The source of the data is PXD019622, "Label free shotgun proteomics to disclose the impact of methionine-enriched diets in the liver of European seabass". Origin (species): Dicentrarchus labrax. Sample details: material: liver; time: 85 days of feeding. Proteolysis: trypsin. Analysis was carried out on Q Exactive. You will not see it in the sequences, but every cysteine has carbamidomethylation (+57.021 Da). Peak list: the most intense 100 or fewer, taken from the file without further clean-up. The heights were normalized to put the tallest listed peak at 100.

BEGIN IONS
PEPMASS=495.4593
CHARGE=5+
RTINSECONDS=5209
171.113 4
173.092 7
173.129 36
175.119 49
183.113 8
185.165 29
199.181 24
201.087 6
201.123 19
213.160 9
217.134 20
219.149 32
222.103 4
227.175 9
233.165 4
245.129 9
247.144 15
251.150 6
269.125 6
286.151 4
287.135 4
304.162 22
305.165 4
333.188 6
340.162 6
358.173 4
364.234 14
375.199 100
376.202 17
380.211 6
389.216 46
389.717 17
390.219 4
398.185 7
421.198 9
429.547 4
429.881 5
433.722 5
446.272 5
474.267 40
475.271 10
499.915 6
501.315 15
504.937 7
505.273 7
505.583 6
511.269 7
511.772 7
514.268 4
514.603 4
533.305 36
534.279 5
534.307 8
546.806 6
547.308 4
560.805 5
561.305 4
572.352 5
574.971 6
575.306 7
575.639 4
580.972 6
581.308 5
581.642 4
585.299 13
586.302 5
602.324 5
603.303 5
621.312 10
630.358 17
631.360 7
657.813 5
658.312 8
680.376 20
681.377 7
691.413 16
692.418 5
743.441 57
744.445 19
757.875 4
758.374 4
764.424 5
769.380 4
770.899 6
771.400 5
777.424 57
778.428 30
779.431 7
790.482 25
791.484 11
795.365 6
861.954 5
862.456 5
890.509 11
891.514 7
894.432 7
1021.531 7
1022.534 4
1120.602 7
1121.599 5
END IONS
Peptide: LIHGLKDEDVPWHISMQVAER
P(correct): 99%
Mods: none | Elemental formula: C110H173N31O32S | Matched intensity: 36% | Cleavages seen: 11 of 20 | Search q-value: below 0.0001 | Observed mass: 2472.260 Da
Labelled peaks: 175.119 y1 | 199.181 a2 | 227.175 b2 | 286.151 y2-H2O | 287.135 y2-NH3 | 304.162 y2 | 305.165 y2 13C | 358.173 y3-NH3 | 364.234 b3 | 375.199 y3 | 376.202 y3 13C | 421.198 internal PWH | 474.267 y4 | 475.271 y4 13C | 511.269 b9++ | 511.772 b9++ 13C | 514.268 b13+++ | 514.603 b13+++ 13C | 534.279 internal PWHI | 560.805 b10++ | 561.305 b10++ 13C | 580.972 b15+++ | 581.308 b15+++ 13C | 581.642 b15+++ 13C2 | 585.299 y5-NH3 | 586.302 y5-NH3 13C | 602.324 y5 | 621.312 internal PWHIS | 770.899 b13++ | 771.400 b13++ 13C | 861.954 b15-H2O++ | 862.456 b15-H2O++ 13C | 1021.531 b9 | 1022.534 b9 13C | 1120.602 b10 | 1121.599 b10 13C